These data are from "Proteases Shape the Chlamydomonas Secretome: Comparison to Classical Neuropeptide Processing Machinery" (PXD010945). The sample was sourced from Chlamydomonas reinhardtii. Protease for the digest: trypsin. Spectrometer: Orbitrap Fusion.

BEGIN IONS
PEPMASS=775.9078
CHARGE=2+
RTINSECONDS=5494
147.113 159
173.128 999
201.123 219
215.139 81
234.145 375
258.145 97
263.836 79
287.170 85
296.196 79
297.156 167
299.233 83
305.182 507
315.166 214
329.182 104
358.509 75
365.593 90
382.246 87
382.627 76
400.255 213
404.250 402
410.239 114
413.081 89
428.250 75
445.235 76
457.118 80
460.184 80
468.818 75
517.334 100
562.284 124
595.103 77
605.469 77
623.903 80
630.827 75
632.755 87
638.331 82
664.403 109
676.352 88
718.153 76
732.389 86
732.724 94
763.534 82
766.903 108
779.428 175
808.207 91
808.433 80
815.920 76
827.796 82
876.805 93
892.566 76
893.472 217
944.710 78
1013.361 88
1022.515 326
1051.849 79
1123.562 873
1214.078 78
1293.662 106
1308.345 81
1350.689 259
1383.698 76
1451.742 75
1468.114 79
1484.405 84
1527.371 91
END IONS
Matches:
1. SLGGLTENDFIVASK | 99%
Modified residues: none; Elemental formula: C68H111N17O24; Calculated mass: 1549.7988 Da; Matched intensity: 68%; Bonds covered: 14 of 14; From protein: 4a-hydroxytetrahydrobiopterin dehydratase (CHLRE_01g049000v5, A8HN94); Position in protein: 183-197; Observed mass: 1549.801 Da; Residues the ladder does not order: none
Ion assignments: 147.113 is y1 | 234.145 is y2 | 305.182 is y3 | 404.250 is y4 | 517.334 is y5 | 664.403 is y6 | 779.428 is y7 | 893.472 is y8 | 1022.515 is y9 | 1123.562 is y10 | 562.284 is y10 2+ | 1293.662 is y12 | 1350.689 is y13 | 732.389 is y14 2+ | 201.123 is b2 | 258.145 is b3 | 315.166 is b4 | 428.250 is b5 | 287.170 is y3-H2O | 638.331 is y12-H2O 2+ | 297.156 is b4-H2O | 410.239 is b5-H2O | 173.128 is a2 | 400.255 is a5 | 766.903 is precursor-H2O 2+ | 215.139 is int LT | 329.182 is int GGLT